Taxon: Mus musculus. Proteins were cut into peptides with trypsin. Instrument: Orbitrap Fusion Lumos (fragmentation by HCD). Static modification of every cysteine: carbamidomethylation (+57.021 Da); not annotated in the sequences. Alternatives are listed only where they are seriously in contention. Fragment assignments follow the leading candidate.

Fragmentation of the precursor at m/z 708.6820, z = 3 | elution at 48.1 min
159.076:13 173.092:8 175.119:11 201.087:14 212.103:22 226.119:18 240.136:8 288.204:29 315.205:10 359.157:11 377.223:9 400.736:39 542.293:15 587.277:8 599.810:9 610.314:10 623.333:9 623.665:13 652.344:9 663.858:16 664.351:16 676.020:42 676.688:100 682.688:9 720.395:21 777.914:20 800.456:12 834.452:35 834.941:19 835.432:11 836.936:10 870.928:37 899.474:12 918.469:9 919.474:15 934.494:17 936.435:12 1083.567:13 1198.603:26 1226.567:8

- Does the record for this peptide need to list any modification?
  Yes, modified as follows: phosphorylation on S11.

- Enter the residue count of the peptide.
  It has 19 residues.

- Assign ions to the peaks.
  315.21 = y3; 800.46 = y7; 400.74 = y7++; 159.08 = b2; 359.16 = b4; 587.28 = b6; 1083.57 = y10-H3PO4; 542.29 = y10-H3PO4++; 1198.60 = y11-H3PO4; 599.81 = y11-H3PO4++; 663.86 = y12-H3PO4++; 720.40 = y13-H3PO4++; 777.91 = y14-H3PO4++; 834.45 = y15-H3PO4++; 934.49 = y17-H3PO4++; 212.10 = b3-H2O; 1226.57 = b12-H3PO4; 676.02 = p-H3PO4+++; 173.09 = int AE-CO; 201.09 = int AE

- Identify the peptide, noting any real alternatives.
  1. ASAELDIKDVS[Phospho]DERLSPAK (0.95)

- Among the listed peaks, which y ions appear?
  y3 and y7.

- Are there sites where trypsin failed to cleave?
  2 missed, following K8 and R14.

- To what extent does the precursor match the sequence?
  m/z calculated: 708.6789. Resulting error: +4.4 ppm.